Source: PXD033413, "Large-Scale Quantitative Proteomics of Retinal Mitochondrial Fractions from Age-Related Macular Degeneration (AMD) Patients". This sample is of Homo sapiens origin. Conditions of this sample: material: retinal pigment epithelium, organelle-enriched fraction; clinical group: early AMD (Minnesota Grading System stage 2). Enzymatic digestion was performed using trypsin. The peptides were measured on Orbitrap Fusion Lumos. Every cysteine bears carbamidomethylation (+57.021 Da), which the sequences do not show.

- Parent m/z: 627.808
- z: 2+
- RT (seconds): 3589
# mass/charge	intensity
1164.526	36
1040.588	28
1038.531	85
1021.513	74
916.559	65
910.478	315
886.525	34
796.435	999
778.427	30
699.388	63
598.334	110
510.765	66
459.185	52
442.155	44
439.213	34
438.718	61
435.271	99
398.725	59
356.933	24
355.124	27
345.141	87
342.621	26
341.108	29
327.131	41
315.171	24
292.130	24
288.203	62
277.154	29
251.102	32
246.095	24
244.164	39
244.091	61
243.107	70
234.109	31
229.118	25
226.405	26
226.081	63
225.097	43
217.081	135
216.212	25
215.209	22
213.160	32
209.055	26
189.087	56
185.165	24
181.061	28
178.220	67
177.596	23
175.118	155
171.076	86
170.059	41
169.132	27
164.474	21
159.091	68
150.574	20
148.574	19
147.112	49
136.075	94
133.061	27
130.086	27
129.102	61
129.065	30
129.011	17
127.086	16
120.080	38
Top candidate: TDQNPTYFLR
How sure: confident
PTMs: none
Elemental formula: C56H83N15O18
Monoisotopic mass: 1253.6041 Da
Explained intensity: 65%
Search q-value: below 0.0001
Measured neutral mass: 1253.601 Da
Residues whose order the peaks leave open: T1-D2
What each peak is: 175.118 (y1) | 288.203 (y2) | 435.271 (y3) | 598.334 (y4) | 699.388 (y5) | 796.435 (y6) | 398.725 (y6²⁺) | 910.478 (y7) | 1038.531 (y8) | 217.081 (b2) | 345.141 (b3) | 459.185 (b4) | 778.427 (y6-H2O) | 1021.513 (y8-NH3) | 510.765 (y8-H2O²⁺) | 327.131 (b3-H2O) | 442.155 (b4-NH3) | 189.087 (a2) | 243.107 (internal QN) | 244.091 (internal DQ) | 120.080 (imm(F)) | 136.075 (imm(Y))